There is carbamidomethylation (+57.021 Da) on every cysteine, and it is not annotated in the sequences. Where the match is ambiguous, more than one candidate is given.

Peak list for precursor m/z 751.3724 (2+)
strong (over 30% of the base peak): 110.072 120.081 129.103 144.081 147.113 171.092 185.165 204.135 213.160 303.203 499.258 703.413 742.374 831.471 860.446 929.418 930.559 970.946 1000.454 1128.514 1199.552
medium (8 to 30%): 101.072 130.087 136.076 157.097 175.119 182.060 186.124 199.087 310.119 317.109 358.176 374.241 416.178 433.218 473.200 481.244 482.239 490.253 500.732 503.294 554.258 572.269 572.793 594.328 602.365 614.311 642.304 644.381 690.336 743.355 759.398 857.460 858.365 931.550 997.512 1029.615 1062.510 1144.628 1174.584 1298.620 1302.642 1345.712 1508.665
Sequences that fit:
1. [Gln->pyro-Glu]-QVFFHTDAAQAVGK (firm)
Molecular formula: C69H100N18O20
Mass error: -3.9 ppm
Explained intensity: 56%
Cleavages seen: 11 of 13
Peaks accounted for:
  101.072 immonium Q
  110.072 immonium H
  120.081 immonium F
  129.103 y1-H2O
  130.087 y1-NH3
  147.113 y1
  186.124 y2-H2O
  204.135 y2
  303.203 y3
  358.176 b3
  374.241 y4
  490.253 y10-H2O 2+
  499.258 y10 2+
  500.732 b9 2+
  572.793 y11 2+
  614.311 a5
  642.304 b5
  644.381 y7
  742.374 precursor-H2O 2+
  743.355 b6
  759.398 y8
  860.446 y9
  929.418 b8
  997.512 y10
  1000.454 b9
  1128.514 b10
  1199.552 b11
  1298.620 b12
Looks chimeric with: GVGGSDVVQTVTGGLR (2+, m/z 751.40): b2 157.097, y1 175.119, b6 473.200, y5 503.294, b7 572.269, y6 602.365, y7 703.413, y8 831.471, y11 1144.628, y14 1345.712

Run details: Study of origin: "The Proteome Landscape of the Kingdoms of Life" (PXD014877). Experimental condition: organism: Gallus gallus; fraction: high-pH fraction 7. Protease: trypsin. Precursors were fragmented using HCD; instrument: Q Exactive.